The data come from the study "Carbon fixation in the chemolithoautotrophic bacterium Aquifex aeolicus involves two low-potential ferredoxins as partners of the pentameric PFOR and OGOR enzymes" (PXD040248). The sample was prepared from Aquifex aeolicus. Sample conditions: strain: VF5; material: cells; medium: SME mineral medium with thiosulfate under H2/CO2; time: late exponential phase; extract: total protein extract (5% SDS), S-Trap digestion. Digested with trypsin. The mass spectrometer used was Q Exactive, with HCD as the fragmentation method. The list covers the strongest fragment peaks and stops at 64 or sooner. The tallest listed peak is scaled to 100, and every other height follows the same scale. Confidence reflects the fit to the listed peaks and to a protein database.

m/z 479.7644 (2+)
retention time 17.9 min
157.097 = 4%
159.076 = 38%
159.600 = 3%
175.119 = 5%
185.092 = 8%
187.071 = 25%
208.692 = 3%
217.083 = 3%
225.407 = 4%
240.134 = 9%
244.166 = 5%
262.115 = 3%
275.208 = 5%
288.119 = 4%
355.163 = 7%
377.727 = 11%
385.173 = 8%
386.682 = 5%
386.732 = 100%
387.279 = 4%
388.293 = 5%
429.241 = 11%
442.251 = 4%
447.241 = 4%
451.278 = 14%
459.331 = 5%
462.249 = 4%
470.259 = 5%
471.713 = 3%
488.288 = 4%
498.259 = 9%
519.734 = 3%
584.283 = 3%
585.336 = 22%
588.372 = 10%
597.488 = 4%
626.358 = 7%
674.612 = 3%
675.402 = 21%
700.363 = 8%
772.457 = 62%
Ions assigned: 275.208 -> y_2, 388.293 -> y_3, 459.331 -> y_4, 588.372 -> y_5, 675.402 -> y_6, 772.457 -> y_7, 386.732 -> y_7²⁺, 187.071 -> b_2, 377.727 -> y_7-H2O²⁺, 442.251 -> y_8-H2O²⁺, 159.076 -> a_2, 157.097 -> int(PS-CO), 185.092 -> int(PS), 217.083 -> int(SE), 288.119 -> int(SEA), 385.173 -> int(PSEA), 498.259 -> int(PSEAL)
Shortlist:
#1 GEPSEALKK: 99%
PTMs: none; Elemental formula: C41H71N11O15; Theoretical neutral mass: 957.5131 Da; Precursor mass error: +1.2 ppm; Explained intensity: 69%; Order not fixed by the main ion series: G1-E2